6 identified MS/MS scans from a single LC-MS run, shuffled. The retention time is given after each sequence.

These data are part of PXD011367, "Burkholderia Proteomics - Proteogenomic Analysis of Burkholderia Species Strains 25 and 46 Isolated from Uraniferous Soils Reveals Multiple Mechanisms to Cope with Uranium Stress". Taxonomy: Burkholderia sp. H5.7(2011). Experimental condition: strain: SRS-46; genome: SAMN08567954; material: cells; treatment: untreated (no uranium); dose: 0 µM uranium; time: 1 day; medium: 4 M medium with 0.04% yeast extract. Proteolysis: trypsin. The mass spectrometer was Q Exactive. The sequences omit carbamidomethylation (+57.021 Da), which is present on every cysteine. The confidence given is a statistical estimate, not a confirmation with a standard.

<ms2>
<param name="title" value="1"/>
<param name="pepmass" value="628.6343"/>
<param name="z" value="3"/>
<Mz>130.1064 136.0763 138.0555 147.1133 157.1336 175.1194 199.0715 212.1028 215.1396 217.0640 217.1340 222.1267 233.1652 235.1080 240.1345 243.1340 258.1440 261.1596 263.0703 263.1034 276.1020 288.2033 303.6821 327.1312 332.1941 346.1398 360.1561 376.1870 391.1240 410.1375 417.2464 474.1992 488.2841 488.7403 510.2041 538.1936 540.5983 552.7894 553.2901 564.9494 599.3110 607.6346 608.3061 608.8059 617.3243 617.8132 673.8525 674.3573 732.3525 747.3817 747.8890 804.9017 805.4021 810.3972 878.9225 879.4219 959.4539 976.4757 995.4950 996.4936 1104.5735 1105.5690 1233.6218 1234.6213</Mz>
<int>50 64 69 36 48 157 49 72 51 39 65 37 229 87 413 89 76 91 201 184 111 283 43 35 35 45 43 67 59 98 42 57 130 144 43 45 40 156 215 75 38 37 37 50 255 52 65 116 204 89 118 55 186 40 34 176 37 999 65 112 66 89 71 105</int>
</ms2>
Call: GAM(ox)DFIEKPFDEAELR (high)
What each peak is: 175.1194 is y1 +R, 288.2033 is y2 +L, 417.2464 is y3 +E, 488.2841 is y4 +A, 617.3243 is y5 +E, 732.3525 is y6 +D, 879.4219 is y7 +F, 976.4757 is y8 +P, 488.7403 is y8^2+, 1104.5735 is y9 +K, 552.7894 is y9^2+, 1233.6218 is y10 +E, 673.8525 is y11^2+ +I, 747.3817 is y12^2+ +F, 804.9017 is y13^2+ +D, 276.1020 is b3 +GAM(ox), 538.1936 is b5 +DF, 599.3110 is y5-H2O, 959.4539 is y8-NH3, 608.3061 is y10-H2O^2+, 212.1028 is b3-CH4SO, 327.1312 is b4-CH4SO, 474.1992 is b5-CH4SO, 510.2041 is a5, 215.1396 is internal-IE-CO, 233.1652 is internal-FI-CO, 235.1080 is internal-DF-CO, 240.1345 is internal-EK-H2O, 243.1340 is internal-IE, 258.1440 is internal-EK, 261.1596 is internal-FI, 263.0703 is internal-M(ox)D, 263.1034 is internal-DF, 360.1561 is internal-PFD, 376.1870 is internal-DFI, 410.1375 is internal-M(ox)DF, 608.8059 is y10-H2O^2+ iso1, 747.8890 is y12^2+ iso1, 1105.5690 is y9 iso1, 1234.6213 is y10 iso1
Eluted at 41.6 min

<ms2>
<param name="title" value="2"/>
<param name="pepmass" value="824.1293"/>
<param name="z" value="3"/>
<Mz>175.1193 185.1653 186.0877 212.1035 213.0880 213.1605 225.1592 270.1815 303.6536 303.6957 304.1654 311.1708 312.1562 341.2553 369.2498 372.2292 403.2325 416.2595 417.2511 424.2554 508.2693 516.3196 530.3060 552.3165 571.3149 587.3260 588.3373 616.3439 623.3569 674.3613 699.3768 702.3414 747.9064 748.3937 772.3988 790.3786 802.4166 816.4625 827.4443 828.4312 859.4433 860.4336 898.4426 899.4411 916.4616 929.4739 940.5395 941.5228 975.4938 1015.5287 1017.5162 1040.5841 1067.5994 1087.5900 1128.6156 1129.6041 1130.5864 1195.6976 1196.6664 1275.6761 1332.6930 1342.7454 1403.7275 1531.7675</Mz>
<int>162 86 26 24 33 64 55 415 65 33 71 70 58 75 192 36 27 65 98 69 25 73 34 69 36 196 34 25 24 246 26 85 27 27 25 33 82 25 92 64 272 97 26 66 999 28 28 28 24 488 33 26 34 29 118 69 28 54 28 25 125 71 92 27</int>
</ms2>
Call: GVLVFPNVLQAGFIVGGQSGNGALR (high)
What each peak is: 175.1193 is y1 +R, 416.2595 is y4 +GAL, 530.3060 is y5 +N, 587.3260 is y6 +G, 674.3613 is y7 +S, 802.4166 is y8 +Q, 859.4433 is y9 +G, 916.4616 is y10 +G, 1015.5287 is y11 +V, 508.2693 is y11^2+, 1128.6156 is y12 +I, 1275.6761 is y13 +F, 1332.6930 is y14 +G, 1403.7275 is y15 +A, 270.1815 is b3 +GVL, 369.2498 is b4 +V, 516.3196 is b5 +F, 1195.6976 is b12, 1342.7454 is b13 +F, 898.4426 is y10-H2O, 899.4411 is y10-NH3, 341.2553 is a4, 185.1653 is internal-VL-CO, 186.0877 is internal-GQ, 212.1035 is internal-PN, 213.1605 is internal-VL, 311.1708 is internal-PNV, 417.2511 is internal-GFIV, 424.2554 is internal-PNVL, 552.3165 is internal-PNVLQ
Eluted at 55.4 min

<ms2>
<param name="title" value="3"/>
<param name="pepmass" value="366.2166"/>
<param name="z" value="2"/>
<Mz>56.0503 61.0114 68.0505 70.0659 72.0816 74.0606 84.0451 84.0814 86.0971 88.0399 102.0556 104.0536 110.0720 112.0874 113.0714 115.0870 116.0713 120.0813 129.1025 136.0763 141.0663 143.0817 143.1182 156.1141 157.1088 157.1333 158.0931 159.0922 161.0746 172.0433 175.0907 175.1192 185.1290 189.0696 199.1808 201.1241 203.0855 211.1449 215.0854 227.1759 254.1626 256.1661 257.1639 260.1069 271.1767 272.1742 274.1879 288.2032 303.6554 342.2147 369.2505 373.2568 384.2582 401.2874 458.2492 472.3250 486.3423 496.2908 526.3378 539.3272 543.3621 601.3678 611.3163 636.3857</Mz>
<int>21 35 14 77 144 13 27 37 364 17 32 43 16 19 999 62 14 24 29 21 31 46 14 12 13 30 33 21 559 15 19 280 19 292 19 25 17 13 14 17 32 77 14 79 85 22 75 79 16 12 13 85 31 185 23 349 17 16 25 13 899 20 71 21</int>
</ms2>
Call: GMAALLR (high)
What each peak is: 175.1192 is y1 +R, 288.2032 is y2 +L, 401.2874 is y3 +L, 472.3250 is y4 +A, 543.3621 is y5 +A, 189.0696 is b2 +GM, 260.1069 is b3 +A, 157.1088 is y1-H2O, 158.0931 is y1-NH3, 271.1767 is y2-NH3, 384.2582 is y3-NH3, 526.3378 is y5-NH3, 161.0746 is a2, 115.0870 is internal-AA-CO, 143.0817 is internal-AA, 157.1333 is internal-AL-CO, 175.0907 is internal-MA-CO, 185.1290 is internal-AL, 199.1808 is internal-LL-CO, 203.0855 is internal-MA, 227.1759 is internal-LL, 256.1661 is internal-AAL, 369.2505 is internal-AALL, 86.0971 is L/I immonium, 104.0536 is M immonium, 112.0874 is R-NH3 immonium
Eluted at 31.6 min

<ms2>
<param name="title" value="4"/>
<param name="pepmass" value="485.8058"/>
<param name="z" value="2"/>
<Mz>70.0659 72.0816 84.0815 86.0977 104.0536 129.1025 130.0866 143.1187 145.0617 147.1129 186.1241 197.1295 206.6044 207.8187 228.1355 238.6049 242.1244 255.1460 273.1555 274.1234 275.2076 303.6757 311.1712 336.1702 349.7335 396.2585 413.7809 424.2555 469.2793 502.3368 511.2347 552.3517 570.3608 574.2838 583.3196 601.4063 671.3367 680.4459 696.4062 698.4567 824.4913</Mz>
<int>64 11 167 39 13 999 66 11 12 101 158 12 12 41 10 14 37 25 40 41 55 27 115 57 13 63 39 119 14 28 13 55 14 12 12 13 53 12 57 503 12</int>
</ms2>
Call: SGKPVNIKK (high)
What each peak is: 147.1129 is y1 +K, 275.2076 is y2 +K, 502.3368 is y4 +NI, 601.4063 is y5 +V, 698.4567 is y6 +P, 349.7335 is y6^2+, 413.7809 is y7^2+ +K, 145.0617 is b2 +SG, 273.1555 is b3 +K, 469.2793 is b5 +PV, 583.3196 is b6 +N, 696.4062 is b7 +I, 824.4913 is b8 +K, 129.1025 is y1-H2O, 130.0866 is y1-NH3, 255.1460 is b3-H2O, 311.1712 is internal-PVN, 424.2555 is internal-PVNI, 552.3517 is internal-PVNIK, 70.0659 is P immonium, 72.0816 is V immonium, 84.0815 is K-NH3 immonium, 86.0977 is L/I immonium
Eluted at 15.5 min

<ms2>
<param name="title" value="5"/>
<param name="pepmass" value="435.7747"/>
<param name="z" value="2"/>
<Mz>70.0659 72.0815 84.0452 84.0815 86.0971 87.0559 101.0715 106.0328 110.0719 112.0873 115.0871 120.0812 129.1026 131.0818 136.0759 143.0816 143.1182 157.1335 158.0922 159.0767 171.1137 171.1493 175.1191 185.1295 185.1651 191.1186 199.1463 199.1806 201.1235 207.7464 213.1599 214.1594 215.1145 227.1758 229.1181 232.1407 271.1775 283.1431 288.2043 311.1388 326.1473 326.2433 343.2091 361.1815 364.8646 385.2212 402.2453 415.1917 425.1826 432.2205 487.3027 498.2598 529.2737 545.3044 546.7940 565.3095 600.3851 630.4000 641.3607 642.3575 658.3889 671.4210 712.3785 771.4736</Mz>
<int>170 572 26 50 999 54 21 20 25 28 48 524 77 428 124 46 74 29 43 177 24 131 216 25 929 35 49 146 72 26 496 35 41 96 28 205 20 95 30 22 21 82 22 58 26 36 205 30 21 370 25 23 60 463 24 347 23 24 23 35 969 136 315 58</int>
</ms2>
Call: VILLAEGR (high)
What each peak is: 175.1191 is y1 +R, 232.1407 is y2 +G, 361.1815 is y3 +E, 432.2205 is y4 +A, 545.3044 is y5 +L, 658.3889 is y6 +L, 771.4736 is y7 +I, 213.1599 is b2 +VI, 326.2433 is b3 +L, 158.0922 is y1-NH3, 215.1145 is y2-NH3, 415.1917 is y4-NH3, 641.3607 is y6-NH3, 185.1651 is a2, 157.1335 is internal-LA-CO, 185.1295 is internal-LA, 199.1806 is internal-IL-CO, 227.1758 is internal-IL, 72.0815 is V immonium, 84.0452 is E-H2O immonium, 86.0971 is L/I immonium, 112.0873 is R-NH3 immonium
Eluted at 31.5 min

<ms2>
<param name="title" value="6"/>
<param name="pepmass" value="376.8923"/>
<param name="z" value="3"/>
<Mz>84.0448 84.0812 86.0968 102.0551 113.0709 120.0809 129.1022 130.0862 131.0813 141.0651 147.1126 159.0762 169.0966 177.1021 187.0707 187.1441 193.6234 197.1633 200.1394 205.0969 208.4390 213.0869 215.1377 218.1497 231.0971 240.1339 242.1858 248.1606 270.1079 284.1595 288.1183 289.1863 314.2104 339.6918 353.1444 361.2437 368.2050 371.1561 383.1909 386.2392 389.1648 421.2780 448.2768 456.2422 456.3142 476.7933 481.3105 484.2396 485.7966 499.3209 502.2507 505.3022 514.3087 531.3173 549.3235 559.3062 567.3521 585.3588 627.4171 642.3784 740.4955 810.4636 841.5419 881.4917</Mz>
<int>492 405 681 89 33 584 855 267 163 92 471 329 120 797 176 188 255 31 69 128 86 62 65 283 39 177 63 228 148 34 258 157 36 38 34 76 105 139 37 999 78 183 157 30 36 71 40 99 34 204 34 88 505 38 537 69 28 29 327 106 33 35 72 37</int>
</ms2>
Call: TGETIKIPAAK (high)
What each peak is: 147.1126 is y1 +K, 218.1497 is y2 +A, 289.1863 is y3 +A, 386.2392 is y4 +P, 193.6234 is y4^2+, 499.3209 is y5 +I, 627.4171 is y6 +K, 314.2104 is y6^2+, 740.4955 is y7 +I, 841.5419 is y8 +T, 421.2780 is y8^2+, 485.7966 is y9^2+ +E, 514.3087 is y10^2+ +G, 159.0762 is b2 +TG, 288.1183 is b3 +E, 389.1648 is b4 +T, 502.2507 is b5 +I, 129.1022 is y1-H2O, 130.0862 is y1-NH3, 200.1394 is y2-H2O, 476.7933 is y9-H2O^2+, 505.3022 is y10-H2O^2+, 141.0651 is b2-H2O, 270.1079 is b3-H2O, 371.1561 is b4-H2O, 484.2396 is b5-H2O, 131.0813 is a2, 169.0966 is internal-PA, 187.0707 is internal-GE, 187.1441 is internal-TI-CO, 213.0869 is internal-ET-H2O, 215.1377 is internal-TI, 231.0971 is internal-ET, 240.1339 is internal-PAA, 242.1858 is internal-IK, 456.3142 is internal-TIKI, 84.0448 is E-H2O immonium, 84.0812 is K-NH3 immonium, 86.0968 is L/I immonium, 102.0551 is E immonium
Eluted at 26.5 min